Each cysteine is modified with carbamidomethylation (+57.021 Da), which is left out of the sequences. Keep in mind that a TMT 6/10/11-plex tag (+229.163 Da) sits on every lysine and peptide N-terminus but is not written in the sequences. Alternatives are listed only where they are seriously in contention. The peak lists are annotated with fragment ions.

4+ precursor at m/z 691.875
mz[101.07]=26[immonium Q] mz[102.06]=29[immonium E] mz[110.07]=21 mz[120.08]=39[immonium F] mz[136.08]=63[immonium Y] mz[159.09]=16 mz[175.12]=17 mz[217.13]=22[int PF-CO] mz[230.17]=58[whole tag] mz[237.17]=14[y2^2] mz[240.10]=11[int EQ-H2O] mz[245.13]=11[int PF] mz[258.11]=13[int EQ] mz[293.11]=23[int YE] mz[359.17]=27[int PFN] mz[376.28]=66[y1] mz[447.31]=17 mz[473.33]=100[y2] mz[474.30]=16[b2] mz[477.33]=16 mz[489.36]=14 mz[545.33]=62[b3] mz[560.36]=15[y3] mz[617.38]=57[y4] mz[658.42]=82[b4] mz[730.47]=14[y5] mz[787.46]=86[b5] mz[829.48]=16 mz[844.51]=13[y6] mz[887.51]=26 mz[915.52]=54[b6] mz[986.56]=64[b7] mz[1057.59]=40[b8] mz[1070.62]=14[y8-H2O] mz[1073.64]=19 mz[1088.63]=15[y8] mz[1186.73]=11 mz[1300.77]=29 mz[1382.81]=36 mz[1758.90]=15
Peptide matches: {"MLALEQAAYEAAGQPFNLGSPK": "99%"}
Mods: only the fixed ones | Calculated monoisotopic mass: 2763.4671 Da | Bonds covered: 14 of 21 | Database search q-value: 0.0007 | Taxon: Cupriavidus necator | Measured neutral mass: 2763.471 Da

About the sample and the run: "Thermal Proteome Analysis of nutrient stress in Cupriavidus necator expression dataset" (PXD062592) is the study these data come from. Derived from Cupriavidus necator H16. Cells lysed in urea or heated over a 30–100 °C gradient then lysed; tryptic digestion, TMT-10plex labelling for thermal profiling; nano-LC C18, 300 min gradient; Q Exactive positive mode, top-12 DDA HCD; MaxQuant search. The protease here was trypsin. Data were collected on Q Exactive. The peak lists were processed by MaxQuant, which moves fragments of known charge to their 1+ m/z.